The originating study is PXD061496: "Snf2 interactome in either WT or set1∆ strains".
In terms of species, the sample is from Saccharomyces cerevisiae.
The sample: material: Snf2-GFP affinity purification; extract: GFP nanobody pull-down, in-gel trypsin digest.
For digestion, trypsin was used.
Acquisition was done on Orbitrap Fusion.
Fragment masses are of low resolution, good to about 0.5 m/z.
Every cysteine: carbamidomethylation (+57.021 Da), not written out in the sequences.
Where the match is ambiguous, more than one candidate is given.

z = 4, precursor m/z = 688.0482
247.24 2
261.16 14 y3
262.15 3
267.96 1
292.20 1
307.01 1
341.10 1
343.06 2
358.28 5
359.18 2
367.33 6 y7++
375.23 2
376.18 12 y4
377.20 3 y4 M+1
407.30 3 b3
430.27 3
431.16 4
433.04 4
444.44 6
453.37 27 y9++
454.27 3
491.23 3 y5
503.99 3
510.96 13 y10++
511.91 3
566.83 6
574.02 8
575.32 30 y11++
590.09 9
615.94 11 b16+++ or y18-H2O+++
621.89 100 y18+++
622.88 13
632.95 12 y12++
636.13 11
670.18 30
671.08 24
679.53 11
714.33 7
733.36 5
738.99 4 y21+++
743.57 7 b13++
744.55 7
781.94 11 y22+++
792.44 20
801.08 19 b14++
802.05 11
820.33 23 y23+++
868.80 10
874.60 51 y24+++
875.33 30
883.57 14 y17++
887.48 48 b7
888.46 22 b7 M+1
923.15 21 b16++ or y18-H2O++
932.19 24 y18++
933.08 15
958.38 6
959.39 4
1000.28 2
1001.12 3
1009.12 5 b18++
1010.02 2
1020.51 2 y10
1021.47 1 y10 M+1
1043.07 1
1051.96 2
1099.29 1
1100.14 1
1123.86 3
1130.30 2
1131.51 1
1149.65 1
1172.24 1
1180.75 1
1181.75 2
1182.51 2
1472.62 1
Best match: KYDEITHPPSTTDDEN[Deamidated]GDKNDN[Deamidated]GGK
Estimated confidence: 95%
Runners-up: -
Modified residues: deamidation on N16 and deamidation on N22 | Formula: C112H169N31O50 | Precursor mass error: +0.1 ppm | Matched intensity: 62% | Bonds covered: 14 of 24 | Protein: SWI/SNF complex subunit SWI3 (SWI3, P32591) | Residues: 463-487 | Species: Saccharomyces cerevisiae | Order taken from the database: I5-H7, P9-D13, G17-D18, K19-N20, G23-K25